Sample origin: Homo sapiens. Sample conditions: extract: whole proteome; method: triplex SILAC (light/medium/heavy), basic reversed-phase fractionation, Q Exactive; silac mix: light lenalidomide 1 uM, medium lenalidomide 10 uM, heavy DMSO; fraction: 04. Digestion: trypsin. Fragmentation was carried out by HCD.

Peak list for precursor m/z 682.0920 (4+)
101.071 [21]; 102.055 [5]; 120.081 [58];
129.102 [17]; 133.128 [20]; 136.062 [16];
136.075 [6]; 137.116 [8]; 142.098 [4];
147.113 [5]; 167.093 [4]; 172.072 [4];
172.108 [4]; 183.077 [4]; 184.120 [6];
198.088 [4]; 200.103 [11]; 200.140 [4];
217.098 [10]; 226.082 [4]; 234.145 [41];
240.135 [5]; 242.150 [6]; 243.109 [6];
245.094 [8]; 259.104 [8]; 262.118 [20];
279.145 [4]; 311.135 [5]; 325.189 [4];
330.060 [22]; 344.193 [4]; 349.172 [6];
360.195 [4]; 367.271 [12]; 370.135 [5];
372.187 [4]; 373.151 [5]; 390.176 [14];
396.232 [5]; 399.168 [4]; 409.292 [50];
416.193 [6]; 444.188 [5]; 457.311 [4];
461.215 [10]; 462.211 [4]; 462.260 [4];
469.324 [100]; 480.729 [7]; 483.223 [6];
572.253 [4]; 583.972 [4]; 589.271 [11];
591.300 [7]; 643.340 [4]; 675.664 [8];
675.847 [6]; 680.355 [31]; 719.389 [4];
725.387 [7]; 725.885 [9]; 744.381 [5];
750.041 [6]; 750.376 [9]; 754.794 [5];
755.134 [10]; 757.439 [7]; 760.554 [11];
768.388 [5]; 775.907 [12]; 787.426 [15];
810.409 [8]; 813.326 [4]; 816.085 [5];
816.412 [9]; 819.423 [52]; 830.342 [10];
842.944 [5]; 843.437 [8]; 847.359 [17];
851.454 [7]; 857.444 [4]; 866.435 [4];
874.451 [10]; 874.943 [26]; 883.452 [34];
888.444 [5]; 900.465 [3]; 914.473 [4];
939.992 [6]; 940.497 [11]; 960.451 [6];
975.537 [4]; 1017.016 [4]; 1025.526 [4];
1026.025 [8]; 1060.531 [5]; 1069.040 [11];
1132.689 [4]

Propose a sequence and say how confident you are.
FNQAQSGNIQSTVM[Oxidation]LDKQKELDSK
Probability correct: 0.99

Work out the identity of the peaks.
101.07 → Imm-Q
102.06 → Imm-E
120.08 → Imm-F
129.10 → y1-H2O
147.11 → y1
172.07 → int. GN
172.11 → int. QA-CO
200.10 → int. QA
234.15 → y2
242.15 → int. IQ
243.11 → int. NQ
245.09 → b2-NH3
259.10 → int. SGN
262.12 → b2
349.17 → y3
360.20 → y6²⁺
372.19 → int. DKQ
373.15 → b3-NH3
390.18 → b3
444.19 → b4-NH3
461.22 → b4
462.26 → y4
572.25 → b5-NH3
589.27 → b5
591.30 → y5
675.85 → y11²⁺
719.39 → y6
725.39 → y12²⁺
725.89 → y12²⁺ M+1
775.91 → y13²⁺
787.43 → y14-CH4SO²⁺
810.41 → y14-H2O²⁺
819.42 → y14²⁺
830.34 → b8-NH3
847.36 → b8
851.45 → y15-CH4SO²⁺
874.45 → y15-H2O²⁺
874.94 → y15-NH3²⁺
883.45 → y15²⁺
939.99 → y16²⁺
940.50 → y16²⁺ M+1
960.45 → b9
975.54 → y8
1017.02 → y18-NH3²⁺
1025.53 → y18²⁺
1026.03 → y18²⁺ M+1
1060.53 → y19-NH3²⁺
1069.04 → y19²⁺

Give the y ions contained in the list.
y1, y2, y3, y4, y5, y6, y8, y11, y12, y13, y14, y15, y16, y18 and y19.

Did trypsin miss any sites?
No cut occurred after K17 and K19, so the count is 2.

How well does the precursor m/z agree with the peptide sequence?
The theoretical value, m/z 682.0920, yields a relative error of 0.0 ppm.

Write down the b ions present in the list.
b2, b3, b4, b5, b8 and b9.